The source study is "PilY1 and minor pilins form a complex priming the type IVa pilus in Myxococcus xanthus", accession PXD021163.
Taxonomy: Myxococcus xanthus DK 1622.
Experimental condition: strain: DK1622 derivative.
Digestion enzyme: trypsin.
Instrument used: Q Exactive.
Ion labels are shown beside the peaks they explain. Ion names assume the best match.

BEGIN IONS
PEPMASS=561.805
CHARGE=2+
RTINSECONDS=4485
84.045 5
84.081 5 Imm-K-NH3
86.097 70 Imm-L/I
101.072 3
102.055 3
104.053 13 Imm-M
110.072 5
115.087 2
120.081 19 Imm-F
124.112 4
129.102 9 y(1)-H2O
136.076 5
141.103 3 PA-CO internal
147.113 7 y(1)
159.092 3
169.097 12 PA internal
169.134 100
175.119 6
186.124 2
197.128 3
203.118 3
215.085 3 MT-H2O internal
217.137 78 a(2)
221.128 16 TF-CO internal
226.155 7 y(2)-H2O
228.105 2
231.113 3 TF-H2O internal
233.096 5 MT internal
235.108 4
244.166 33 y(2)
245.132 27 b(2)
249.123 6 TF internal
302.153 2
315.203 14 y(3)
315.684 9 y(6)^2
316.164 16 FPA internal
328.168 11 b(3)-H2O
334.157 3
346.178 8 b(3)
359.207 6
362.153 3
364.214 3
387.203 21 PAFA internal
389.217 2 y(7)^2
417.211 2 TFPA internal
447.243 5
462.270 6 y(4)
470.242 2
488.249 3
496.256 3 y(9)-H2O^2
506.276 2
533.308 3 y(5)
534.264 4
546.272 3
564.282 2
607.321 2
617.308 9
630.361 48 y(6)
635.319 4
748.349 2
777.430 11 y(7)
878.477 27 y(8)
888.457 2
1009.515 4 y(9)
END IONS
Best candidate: LMTFPAFAPK, 99%
Modified residues: none; Calculated mass: 1121.5943 Da; Explained intensity: 71%; Backbone bonds with an ion: 9 of 9; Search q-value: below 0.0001; Precursor neutral mass: 1121.595 Da